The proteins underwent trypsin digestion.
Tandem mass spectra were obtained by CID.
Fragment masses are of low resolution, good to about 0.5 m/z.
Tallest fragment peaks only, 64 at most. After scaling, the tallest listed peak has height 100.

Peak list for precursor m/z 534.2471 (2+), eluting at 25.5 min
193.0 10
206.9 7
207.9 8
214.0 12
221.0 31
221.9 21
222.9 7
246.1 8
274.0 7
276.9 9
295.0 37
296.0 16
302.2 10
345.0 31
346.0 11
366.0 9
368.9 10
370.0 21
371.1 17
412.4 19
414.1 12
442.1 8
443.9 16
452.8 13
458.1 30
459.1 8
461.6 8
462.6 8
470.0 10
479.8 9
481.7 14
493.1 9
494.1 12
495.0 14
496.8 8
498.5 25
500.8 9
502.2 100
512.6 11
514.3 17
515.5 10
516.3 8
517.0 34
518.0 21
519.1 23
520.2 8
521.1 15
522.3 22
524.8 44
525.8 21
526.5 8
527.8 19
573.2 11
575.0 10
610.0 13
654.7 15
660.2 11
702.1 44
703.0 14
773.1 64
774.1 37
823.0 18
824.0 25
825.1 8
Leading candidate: M(ox)M(ox)AEDIAVR (prob. 99%)
Molecular formula: C42H74N12O16S2 | Calculated monoisotopic mass: 1066.4787 Da | Precursor mass error: +0.9 ppm | Share of listed intensity explained: 32% | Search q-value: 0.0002 | Residues whose order the peaks leave open: V8-R9
Identified fragments: 274.0 is y2, 276.9 is b2-H2O, 295.0 is b2, 345.0 is y3, 366.0 is b3, 458.1 is y4, 459.1 is y4+i, 495.0 is b4, 524.8 is precursor-H2O(2+), 573.2 is y5, 610.0 is b5, 702.1 is y6, 703.0 is y6+i, 773.1 is y7, 774.1 is y7+i